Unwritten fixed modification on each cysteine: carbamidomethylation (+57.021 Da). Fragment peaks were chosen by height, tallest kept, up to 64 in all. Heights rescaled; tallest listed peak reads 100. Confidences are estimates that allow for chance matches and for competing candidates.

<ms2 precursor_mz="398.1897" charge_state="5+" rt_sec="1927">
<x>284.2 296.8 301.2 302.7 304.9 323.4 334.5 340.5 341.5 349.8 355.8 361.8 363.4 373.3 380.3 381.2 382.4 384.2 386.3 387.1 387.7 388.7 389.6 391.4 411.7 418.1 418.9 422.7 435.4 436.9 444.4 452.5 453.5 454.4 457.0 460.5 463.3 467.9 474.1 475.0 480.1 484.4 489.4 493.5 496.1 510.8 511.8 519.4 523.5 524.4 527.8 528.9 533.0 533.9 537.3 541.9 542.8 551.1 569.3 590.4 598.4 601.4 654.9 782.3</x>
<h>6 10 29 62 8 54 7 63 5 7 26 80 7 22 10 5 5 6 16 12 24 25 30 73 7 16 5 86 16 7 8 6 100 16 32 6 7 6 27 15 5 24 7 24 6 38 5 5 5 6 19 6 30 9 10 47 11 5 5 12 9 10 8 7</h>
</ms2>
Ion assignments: 537.3 = y4 | 340.5 = y6²⁺ | 453.5 = y8²⁺ | 302.7 = y8³⁺ | 510.8 = y9²⁺ | 301.2 = b2 | 323.4 = b8³⁺ | 541.9 = b9²⁺ | 361.8 = b9³⁺ | 654.9 = b11²⁺ | 519.4 = y4-H2O | 380.3 = b3-H2O | 533.0 = b9-H2O²⁺ | 484.4 = b8²⁺ or b13³⁺ | 590.4 = b10²⁺ or y5-H2O
Assignment: YHPDKNPDDPEAADKFK
Confidence: very high, 99%
Modifications: none
Explained intensity: 45%
Backbone bonds with an ion: 5 of 16
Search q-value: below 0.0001

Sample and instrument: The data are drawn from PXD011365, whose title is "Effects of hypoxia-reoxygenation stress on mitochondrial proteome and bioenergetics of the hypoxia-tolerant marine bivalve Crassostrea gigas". The biological material was derived from Magallana gigas. Recorded for this sample: material: gill mitochondria; extract: phosphoprotein-enriched mitochondrial proteins. The digesting enzyme was trypsin. The method of fragmentation was CID. Low-resolution MS/MS; allow 0.5 m/z on fragment masses.